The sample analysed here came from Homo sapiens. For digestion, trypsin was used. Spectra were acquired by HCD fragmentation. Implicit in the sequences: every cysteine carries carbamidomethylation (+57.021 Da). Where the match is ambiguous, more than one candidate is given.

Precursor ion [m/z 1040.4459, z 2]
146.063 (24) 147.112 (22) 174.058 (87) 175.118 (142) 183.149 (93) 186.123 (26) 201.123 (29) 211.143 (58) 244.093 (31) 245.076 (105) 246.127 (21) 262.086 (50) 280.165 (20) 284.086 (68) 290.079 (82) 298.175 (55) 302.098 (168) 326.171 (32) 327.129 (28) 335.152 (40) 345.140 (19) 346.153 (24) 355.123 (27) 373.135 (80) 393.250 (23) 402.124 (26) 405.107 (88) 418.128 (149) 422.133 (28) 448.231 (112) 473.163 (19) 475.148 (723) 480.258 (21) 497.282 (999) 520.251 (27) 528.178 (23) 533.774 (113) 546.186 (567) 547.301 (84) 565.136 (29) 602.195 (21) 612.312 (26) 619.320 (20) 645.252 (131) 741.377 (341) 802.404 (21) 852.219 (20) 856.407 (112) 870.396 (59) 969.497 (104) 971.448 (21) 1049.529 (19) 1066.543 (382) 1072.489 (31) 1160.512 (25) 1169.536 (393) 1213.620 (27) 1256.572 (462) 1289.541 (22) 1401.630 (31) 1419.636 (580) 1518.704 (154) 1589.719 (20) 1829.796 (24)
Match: (carb)-M(ox)ENGAVYSPTTEEDPGPAR
Certainty: 99%
Mods: carbamylation on the N-terminus and oxidation on M1
Monoisotopic mass: 2078.8851 Da
Precursor error: -3.8 ppm
Matched intensity: 39%
Backbone bonds with an ion: 10 of 18
Source protein: CKLF-like MARVEL transmembrane domain-containing protein 6 (CMTM6, Q9NX76)
Protein positions: 1-19
Taxon: Homo sapiens
Labelled peaks: y1 175.118; y5 497.282; y6 612.312; y8 870.396; y9 971.448; y10 1072.489; y11 1169.536; y12 1256.572; y13 1419.636; y14 1518.704; y5-NH3 480.258; y13-H2O 1401.630